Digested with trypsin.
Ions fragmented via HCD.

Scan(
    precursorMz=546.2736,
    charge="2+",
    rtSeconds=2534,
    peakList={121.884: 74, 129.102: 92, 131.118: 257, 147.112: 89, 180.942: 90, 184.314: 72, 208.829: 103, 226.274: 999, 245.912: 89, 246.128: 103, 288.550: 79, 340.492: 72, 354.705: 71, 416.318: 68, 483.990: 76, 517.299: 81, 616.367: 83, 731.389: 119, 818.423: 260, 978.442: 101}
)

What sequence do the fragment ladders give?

Neutral mass 1090.533 Da (precursor m/z 546.2736, 2+).

y series from the C-terminal end, starting value H2O + H+ (19.018):
y1 147.112: +128.094 = K
y? 517.299: +370.187 = residues left unassigned
y? 616.367: +99.068 = V
y? 731.389: +115.022 = D
y? 818.423: +87.034 = S
y? 978.442: +160.019 = C(+57.02)
Difference between MH+ and the last y ion: 113.10 = L/I

So far the sequence reads LC[+57.0215]SDV<370.187>K, with masses in place of the unread parts. I and L are not distinguished.

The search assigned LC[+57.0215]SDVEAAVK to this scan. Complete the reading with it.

EAAV weighs 370.185, for the gap of 370.187.
Whole peptide: calculated 1090.533 Da, measured 1090.533.

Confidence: 99%
Annotated peaks:
818.42	y8
731.39	y7
246.13	a2
978.44	y9
129.10	y1-H2O
147.11	y1
616.37	y6
517.30	y5